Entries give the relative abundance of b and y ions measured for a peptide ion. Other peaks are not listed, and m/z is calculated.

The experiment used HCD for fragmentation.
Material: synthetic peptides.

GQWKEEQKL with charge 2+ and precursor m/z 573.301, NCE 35
132.102	5	y1
186.087	100	b2
260.197	54	y2
372.167	21	b3
387.721	3	y6++
388.255	8	y3
480.761	20	y7++
500.262	6	b4
507.754	5	b8++
629.304	33	b5
646.341	39	y5
758.347	36	b6
774.436	56	y6
886.405	27	b7
960.515	68	y7

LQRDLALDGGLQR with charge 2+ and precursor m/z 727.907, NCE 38
175.119	38	y1
242.150	14	b2
303.178	4	y2
398.251	6	b3
416.262	11	y3
473.283	3	y4
491.769	1	b9++
513.278	20	b4
520.280	1	b10++
530.305	100	y5
607.336	5	y11++
626.362	4	b5
645.331	14	y6
671.365	4	y12++
697.399	11	b6
758.416	14	y7
810.483	7	b7
829.453	21	y8
925.510	57	b8
942.537	20	y9
982.532	3	b9
1039.553	21	b10
1057.564	19	y10
1152.637	6	b11
1280.696	4	b12

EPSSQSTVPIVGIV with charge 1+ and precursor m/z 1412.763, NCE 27
387.260	6	y4
529.225	6	b5
597.397	100	y6
616.257	5	b6
696.465	8	y7
717.305	12	b7
816.373	63	b8
913.426	2	b9
1026.510	11	b10
1125.579	14	b11
1182.600	4	b12
1295.684	7	b13

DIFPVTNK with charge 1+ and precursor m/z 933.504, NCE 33
147.113	7	y1
229.118	19	b2
261.156	18	y2
362.203	58	y3
376.187	15	b3
461.272	5	y4
473.239	14	b4
558.325	100	y5
572.308	3	b5
673.356	2	b6
705.393	20	y6
818.477	2	y7

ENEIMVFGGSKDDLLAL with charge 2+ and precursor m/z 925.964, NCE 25
132.102	14	y1
203.139	54	y2
244.093	31	b2
316.223	13	y3
373.135	87	b3
486.219	45	b4
617.260	35	b5
711.814	50	b13++
716.328	43	b6
768.356	39	b14++
824.898	11	b15++
860.417	11	b16++
863.397	14	b7
874.488	7	y8
920.418	11	b8
931.509	18	y9
988.531	71	y10
1135.599	100	y11
1234.668	54	y12
1307.594	5	b12
1365.708	53	y13
1422.621	32	b13
1478.792	8	y14
1535.705	59	b14
1648.789	13	b15

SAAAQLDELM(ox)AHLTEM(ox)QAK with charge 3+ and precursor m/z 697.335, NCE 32
147.113	15	y1
159.076	74	b2
218.150	14	y2
230.114	100	b3
301.151	25	b4
346.208	4	y3
429.209	4	b5
493.244	8	y4
522.761	12	y9++
596.278	12	y10++
622.286	5	y5
652.820	10	y11++
717.342	17	y12++
723.334	16	y6
774.855	29	y13++
831.397	41	y14++
836.418	17	y7
895.427	15	y15++
899.447	13	b9
930.945	10	y16++
966.464	8	y17++
973.477	15	y8
1044.514	21	y9
1191.550	5	y10

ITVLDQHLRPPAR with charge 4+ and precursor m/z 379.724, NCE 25
175.119	2	y1
215.139	4	b2
220.634	1	y4++
246.156	1	y2
282.840	1	y7+++
298.685	2	y5++
314.207	1	b3
325.526	1	y8+++
343.209	1	y3
355.227	3	y6++
363.869	1	y9+++
401.563	12	y10+++
423.756	4	y7++
427.292	1	b4
434.586	11	y11+++
440.262	3	y4
447.926	1	b12+++
468.269	5	y12+++
487.786	14	y8++
542.318	1	b5
545.299	44	y9++
596.363	1	y5
601.841	100	y10++
651.375	4	y11++
709.447	1	y6